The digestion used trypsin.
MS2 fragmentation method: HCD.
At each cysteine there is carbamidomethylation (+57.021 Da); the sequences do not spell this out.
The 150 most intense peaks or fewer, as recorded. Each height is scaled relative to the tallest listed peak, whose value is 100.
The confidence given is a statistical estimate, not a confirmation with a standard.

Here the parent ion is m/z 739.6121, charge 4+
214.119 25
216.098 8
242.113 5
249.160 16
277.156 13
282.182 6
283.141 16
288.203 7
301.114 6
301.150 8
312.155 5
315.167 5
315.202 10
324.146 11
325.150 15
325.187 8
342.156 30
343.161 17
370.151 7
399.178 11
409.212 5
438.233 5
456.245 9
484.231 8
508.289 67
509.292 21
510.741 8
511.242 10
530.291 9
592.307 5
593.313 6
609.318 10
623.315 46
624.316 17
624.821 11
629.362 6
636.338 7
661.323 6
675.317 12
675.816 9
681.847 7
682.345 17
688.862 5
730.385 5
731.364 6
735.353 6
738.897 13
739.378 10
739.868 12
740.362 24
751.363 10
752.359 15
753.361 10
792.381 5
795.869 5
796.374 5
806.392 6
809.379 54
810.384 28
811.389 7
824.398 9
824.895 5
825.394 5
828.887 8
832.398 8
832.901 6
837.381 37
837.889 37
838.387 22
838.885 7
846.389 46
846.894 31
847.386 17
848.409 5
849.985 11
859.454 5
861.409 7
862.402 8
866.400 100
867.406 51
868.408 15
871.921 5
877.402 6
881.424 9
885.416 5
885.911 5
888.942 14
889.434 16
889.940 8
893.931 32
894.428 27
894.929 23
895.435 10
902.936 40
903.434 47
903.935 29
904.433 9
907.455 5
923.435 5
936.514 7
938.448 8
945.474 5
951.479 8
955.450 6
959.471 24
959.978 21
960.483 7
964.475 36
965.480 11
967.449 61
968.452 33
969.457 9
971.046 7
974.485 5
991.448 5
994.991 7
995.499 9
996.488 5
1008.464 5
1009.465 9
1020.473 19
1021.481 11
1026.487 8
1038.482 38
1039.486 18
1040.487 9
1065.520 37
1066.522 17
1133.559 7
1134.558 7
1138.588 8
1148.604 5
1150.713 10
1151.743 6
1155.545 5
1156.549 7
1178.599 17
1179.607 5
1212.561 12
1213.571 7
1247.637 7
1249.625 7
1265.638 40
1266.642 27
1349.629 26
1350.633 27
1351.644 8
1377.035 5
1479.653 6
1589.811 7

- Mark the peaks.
  288.203 = y2 +IR; 508.289 = y4 +GY; 623.315 = y5 +D; 752.359 = y6 +E; 809.379 = y7 +G; 866.400 = y8 +G; 967.449 = y9 +T; 484.231 = y9²⁺; 1038.482 = y10 +A; 342.156 = b3 +GHF; 399.178 = b4 +G; 609.318 = b6 +PI; 824.398 = b8 +NT; 955.450 = b9 +M; 1026.487 = b10 +A; 1212.561 = b11 +W; 1349.629 = b12 +H; 675.317 = b12²⁺; 795.869 = b15²⁺ +PSG; 846.389 = b16²⁺ +T; 902.936 = b17²⁺ +I; 959.471 = b18²⁺ +I; 994.991 = b19²⁺ +A; 735.353 = b22³⁺ +TGG; 1020.473 = y10-H2O; 510.741 = y10-H2O²⁺; 511.242 = y10-NH3²⁺; 1133.559 = y11-H2O; 1134.558 = y11-NH3; 1247.637 = y12-NH3; 324.146 = b3-H2O; 806.392 = b8-H2O; 1008.464 = b10-H2O; 1009.465 = b10-NH3; 837.381 = b16-H2O²⁺; 893.931 = b17-H2O²⁺; 1065.520 = b21-NH3²⁺; 216.098 = int(NT); 242.113 = int(PSG); 249.160 = int(YI-CO); 277.156 = int(YI); 325.187 = int(PIN); 343.161 = int(PSGT); 456.245 = int(PSGTI); 509.292 = y4 isotope; 624.316 = y5 isotope; 675.816 = b12²⁺ isotope; 753.361 = y6 isotope; 796.374 = b15²⁺ isotope; 810.384 = y7 isotope; 811.389 = y7 2nd isotope; 825.394 = b8 isotope; 837.889 = b16-H2O²⁺ isotope; 838.387 = b16-H2O²⁺ 2nd isotope; 838.885 = b16-H2O²⁺ 3rd isotope; 846.894 = b16²⁺ isotope; 867.406 = y8 isotope; 868.408 = y8 2nd isotope; 894.428 = b17-H2O²⁺ isotope; 894.929 = b17-H2O²⁺ 2nd isotope; 895.435 = b17-H2O²⁺ 3rd isotope; 903.434 = b17²⁺ isotope; 903.935 = b17²⁺ 2nd isotope; 904.433 = b17²⁺ 3rd isotope; 959.978 = b18²⁺ isotope; 960.483 = b18²⁺ 2nd isotope; 968.452 = y9 isotope; 969.457 = y9 2nd isotope; 995.499 = b19²⁺ isotope; 1021.481 = y10-H2O isotope; 1039.486 = y10 isotope; 1040.487 = y10 2nd isotope; 1213.571 = b11 isotope; 1350.633 = b12 isotope; 1351.644 = b12 2nd isotope

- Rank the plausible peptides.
  1. GHFGPINTMAWHPSGTIIATGGEDGYIR - confident

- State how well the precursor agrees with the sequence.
  Compared with the calculated m/z (739.6106), the error amounts to +2.0 ppm.

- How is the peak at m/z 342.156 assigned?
  It is b3 at m/z 342.156: the first 3 residues (GHF), charge 1+.

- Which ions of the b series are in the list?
  b3, b4, b6, b8, b9, b10, b11, b12, b15, b16, b17, b18, b19 and b22.